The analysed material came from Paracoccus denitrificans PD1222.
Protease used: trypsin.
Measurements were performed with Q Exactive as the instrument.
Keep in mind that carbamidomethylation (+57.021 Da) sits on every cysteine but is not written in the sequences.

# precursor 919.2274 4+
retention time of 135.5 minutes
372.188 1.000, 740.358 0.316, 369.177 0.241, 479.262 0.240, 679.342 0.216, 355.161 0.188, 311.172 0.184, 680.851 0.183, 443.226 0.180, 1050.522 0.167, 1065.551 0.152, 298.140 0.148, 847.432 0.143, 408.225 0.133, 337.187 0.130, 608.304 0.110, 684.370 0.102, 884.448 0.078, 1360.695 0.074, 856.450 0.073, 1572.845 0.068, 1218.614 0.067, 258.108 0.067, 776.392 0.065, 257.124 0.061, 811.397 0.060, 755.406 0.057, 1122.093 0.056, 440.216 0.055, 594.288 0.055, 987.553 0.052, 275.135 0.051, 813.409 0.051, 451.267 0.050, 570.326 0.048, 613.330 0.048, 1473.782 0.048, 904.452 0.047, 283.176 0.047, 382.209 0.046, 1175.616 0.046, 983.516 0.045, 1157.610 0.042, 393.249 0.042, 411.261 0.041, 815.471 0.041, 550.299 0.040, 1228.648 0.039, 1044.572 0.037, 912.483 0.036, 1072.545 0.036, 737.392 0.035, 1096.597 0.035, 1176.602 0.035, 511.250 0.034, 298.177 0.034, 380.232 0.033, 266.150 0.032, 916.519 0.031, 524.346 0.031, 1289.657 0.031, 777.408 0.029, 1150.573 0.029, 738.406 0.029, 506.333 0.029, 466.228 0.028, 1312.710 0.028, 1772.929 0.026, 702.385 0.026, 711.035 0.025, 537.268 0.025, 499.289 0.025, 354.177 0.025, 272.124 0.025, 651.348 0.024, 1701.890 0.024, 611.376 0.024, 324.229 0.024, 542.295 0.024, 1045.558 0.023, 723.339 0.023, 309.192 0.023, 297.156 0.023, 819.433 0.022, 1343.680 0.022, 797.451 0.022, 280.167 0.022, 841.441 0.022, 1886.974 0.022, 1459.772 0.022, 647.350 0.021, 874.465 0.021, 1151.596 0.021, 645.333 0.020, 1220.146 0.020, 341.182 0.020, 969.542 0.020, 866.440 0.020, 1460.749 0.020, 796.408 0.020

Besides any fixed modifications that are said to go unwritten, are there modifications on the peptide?
No modifications to list.

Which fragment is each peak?
y3 (372.188), y7 (740.358), int APAE (369.177), int PAPAAA (479.262), y3-17 (355.161), int AAAP (311.172), y4 (443.226), y11 (1050.522), b21(2+) (1065.551), int PAE (298.140), int PAPAA (408.225), int APAP (337.187), b14 (1360.695), b16 (1572.845), y13 (1218.614), y2-17 (258.108), y2-18 (257.124), y8 (811.397), b22(2+) (1122.093), int PAEAPQ (594.288), b10 (987.553), y2 (275.135), b15 (1473.782), b12 (1175.616), b23(2+) (1157.610), b4-18 (393.249), b4 (411.261), b8 (815.471), b25(2+) (1228.648), b11 (1044.572), int PLS (298.177), int PAP (266.150), b9 (916.519), b5 (524.346), b13 (1289.657), b5-18 (506.333), int PAEAP (466.228), b18 (1772.929), y3-18 (354.177), int AEA (272.124), b17 (1701.890), b6 (611.376), b3 (324.229), y7-17 (723.339), int APQ (297.156), b14-17 (1343.680), b8-18 (797.451), int PLS-18 (280.167), b19 (1886.974), b25-17(2+) (1220.146), b10-18 (969.542)

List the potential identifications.
1) LPLSLSGFTAGMNALVEANKDLAAAPAPAAAPAEAPQQ	confident, 99%

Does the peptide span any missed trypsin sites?
Missed sites: 1, after K20.